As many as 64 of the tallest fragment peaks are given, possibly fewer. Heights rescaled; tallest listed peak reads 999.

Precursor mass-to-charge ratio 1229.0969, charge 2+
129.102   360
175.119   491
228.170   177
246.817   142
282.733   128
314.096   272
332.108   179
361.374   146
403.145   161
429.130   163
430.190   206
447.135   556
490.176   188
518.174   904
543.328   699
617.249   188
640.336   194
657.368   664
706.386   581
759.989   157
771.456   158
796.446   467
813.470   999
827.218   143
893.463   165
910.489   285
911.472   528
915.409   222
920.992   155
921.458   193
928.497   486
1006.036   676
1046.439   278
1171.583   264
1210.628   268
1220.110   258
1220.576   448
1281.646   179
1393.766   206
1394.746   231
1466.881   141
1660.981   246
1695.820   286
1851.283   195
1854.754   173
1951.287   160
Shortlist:
* DSEDAVKGEDIAAEVN[Deamidated]RNPGTIR | 0.99
PTMs: deamidation on N16
Elemental formula: C100H165N31O41
Error: +0.5 ppm
Intensity explained: 77%
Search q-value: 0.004
Protein match: Rrf2 family transcriptional regulator (JK351_09405, A0A8T5CXZ1)
Protein's organism: Haloferax volcanii
Order not shown by the fragments: S2-E3, K7-D10, I11-V15, P19-I22
What each peak is: 175.12 [y1]; 228.17 [internal VK]; 314.10 [b3-H2O]; 332.11 [b3]; 403.15 [internal SEDA]; 429.13 [b4-H2O]; 447.14 [b4]; 490.18 [a5]; 518.17 [b5]; 543.33 [y5]; 617.25 [b6]; 640.34 [y6-NH3]; 657.37 [y6]; 706.39 [y13^2]; 796.45 [y7-NH3]; 813.47 [y7]; 910.49 [y8-H2O]; 911.47 [y8-NH3]; 928.50 [y8]; 1006.04 [y19^2]; 1046.44 [b10]; 1171.58 [y22^2]; 1210.63 [y11-NH3]; 1220.58 [p-NH3^2]; 1281.65 [y12-NH3]; 1393.77 [y13-H2O]; 1394.75 [y13-NH3]; 1695.82 [y16-NH3]

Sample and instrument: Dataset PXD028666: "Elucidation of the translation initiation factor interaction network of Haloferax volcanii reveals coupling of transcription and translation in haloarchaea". The sample derives from Haloferax volcanii. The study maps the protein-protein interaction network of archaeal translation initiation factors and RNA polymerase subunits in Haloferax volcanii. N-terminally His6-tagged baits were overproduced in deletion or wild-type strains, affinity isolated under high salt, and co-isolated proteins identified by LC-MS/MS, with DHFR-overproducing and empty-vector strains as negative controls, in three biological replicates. Sample conditions: material: cytoplasmic extract, nickel affinity eluate; extract: His6-tag co-affinity isolation, tryptic digest. For digestion, trypsin was used. Instrument: LTQ Orbitrap Velos, HCD.